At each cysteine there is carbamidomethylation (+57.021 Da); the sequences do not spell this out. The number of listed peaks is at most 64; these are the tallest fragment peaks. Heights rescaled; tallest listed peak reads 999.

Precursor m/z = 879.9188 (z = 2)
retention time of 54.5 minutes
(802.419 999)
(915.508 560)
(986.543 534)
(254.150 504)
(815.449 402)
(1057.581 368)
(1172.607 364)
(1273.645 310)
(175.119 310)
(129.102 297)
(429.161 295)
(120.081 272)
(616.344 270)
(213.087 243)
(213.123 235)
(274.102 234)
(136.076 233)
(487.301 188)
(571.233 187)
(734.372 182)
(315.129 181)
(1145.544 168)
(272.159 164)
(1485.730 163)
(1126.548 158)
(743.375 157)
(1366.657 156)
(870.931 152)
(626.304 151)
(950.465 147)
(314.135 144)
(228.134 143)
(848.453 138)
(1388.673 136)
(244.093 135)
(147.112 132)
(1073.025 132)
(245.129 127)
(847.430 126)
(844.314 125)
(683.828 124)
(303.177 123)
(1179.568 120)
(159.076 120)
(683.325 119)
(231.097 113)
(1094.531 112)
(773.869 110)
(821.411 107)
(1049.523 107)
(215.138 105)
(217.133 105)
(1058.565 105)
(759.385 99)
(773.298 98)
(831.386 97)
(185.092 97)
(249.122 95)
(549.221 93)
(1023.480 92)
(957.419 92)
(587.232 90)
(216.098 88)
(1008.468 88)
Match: TGDPDTDAAIWEAIQR
Certainty: 0.99
Chemical formula: C75H115N21O28; Backbone bonds with an ion: 13 of 15; Observed mass: 1757.823 Da
Fragment annotation: y6 = 802.42; y7 = 915.51; y8 = 986.54; y9 = 1057.58; y10 = 1172.61; y11 = 1273.65; y1 = 175.12; int(DPDT) = 429.16; y5 = 616.34; int(DP) = 213.09; b3 = 274.10; y4 = 487.30; int(PDTDAA) = 571.23; y13-H2O++ = 734.37; y13 = 1485.73; y13++ = 743.38; int(PDT) = 314.14; y12 = 1388.67; y2 = 303.18; b2 = 159.08; b8 = 773.30; int(DP-CO) = 185.09; b10 = 957.42; b6 = 587.23

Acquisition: Proteolytic enzyme: trypsin. For these spectra the fragmentation method was HCD.